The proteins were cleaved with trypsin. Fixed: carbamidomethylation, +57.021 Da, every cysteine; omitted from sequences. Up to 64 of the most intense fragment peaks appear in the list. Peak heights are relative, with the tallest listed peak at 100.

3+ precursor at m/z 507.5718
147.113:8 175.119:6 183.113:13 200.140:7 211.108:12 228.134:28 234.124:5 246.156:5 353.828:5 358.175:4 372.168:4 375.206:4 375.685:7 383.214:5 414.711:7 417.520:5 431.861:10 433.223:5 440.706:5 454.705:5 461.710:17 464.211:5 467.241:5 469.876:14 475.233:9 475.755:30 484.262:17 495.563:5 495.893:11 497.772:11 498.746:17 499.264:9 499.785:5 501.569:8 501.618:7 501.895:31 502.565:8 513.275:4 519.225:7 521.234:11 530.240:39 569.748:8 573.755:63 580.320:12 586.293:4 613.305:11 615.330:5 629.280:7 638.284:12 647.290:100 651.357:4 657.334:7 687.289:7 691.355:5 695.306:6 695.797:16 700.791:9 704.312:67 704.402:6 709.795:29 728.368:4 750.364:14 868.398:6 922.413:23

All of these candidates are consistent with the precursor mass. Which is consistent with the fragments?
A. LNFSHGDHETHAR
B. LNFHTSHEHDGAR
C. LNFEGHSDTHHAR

Answer: A (LNFSHGDHETHAR). Ion matches (b and y): 19 for A, 10 for B and 10 for C.

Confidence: 99%
Peaks accounted for:
m/z 175.119: y1
m/z 246.156: y2
m/z 383.214: y3
m/z 484.262: y4
m/z 613.305: y5
m/z 750.364: y6
m/z 375.685: y6²⁺
m/z 922.413: y8
m/z 461.710: y8²⁺
m/z 530.240: y9²⁺
m/z 573.755: y10²⁺
m/z 647.290: y11²⁺
m/z 431.861: y11³⁺
m/z 704.312: y12²⁺
m/z 469.876: y12³⁺
m/z 228.134: b2
m/z 375.206: b3
m/z 454.705: b8²⁺
m/z 519.225: b9²⁺
m/z 569.748: b10²⁺
m/z 638.284: b11²⁺
m/z 467.241: y4-NH3
m/z 234.124: y4-NH3²⁺
m/z 521.234: y9-H2O²⁺
m/z 695.306: y12-H2O²⁺
m/z 695.797: y12-NH3²⁺
m/z 211.108: b2-NH3
m/z 358.175: b3-NH3
m/z 200.140: a2
m/z 501.569: prec-H2O³⁺
m/z 501.895: prec-NH3³⁺
m/z 372.168: int(FSH)
Probably co-isolated: GRTEAAAAAAAPQAHK (3+), giving y1 147.113, y5 580.320, b6 586.293, y6 651.357, b7 657.334, b8 728.368